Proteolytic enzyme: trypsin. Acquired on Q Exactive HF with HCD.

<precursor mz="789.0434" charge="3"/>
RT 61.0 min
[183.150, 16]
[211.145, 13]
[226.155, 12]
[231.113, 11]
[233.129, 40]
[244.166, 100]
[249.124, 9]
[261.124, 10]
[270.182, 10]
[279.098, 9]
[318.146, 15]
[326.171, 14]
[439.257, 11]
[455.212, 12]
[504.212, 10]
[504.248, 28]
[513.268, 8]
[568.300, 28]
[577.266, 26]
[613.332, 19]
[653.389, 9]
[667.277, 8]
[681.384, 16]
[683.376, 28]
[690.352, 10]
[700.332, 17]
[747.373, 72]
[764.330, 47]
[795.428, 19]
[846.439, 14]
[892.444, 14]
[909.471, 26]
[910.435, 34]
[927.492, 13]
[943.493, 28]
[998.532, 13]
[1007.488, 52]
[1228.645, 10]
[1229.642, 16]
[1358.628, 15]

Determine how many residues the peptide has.
Residues: 21.

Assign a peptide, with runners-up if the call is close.
* LPLDELNNYDGNPYGLAM(+15.99)DPK	0.98

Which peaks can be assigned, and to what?
183.15 (a2); 211.15 (b2); 226.16 (y2-H2O); 233.13 (internal PY-CO); 244.17 (y2); 261.12 (internal PY); 279.10 (internal YD); 318.15 (internal PYG); 326.17 (internal PLD); 439.26 (b4); 455.21 (internal PLDE); 504.25 (y9^2+); 513.27 (y5-CH4SO); 568.30 (b5); 577.27 (y5); 653.39 (a6); 681.38 (b6); 683.38 (y7-CH4SO); 690.35 (y6); 747.37 (y7); 795.43 (b7); 846.44 (y8-CH4SO); 892.44 (b8-NH3); 909.47 (b8); 910.44 (y8); 943.49 (y9-CH4SO); 1007.49 (y9); 1358.63 (b12)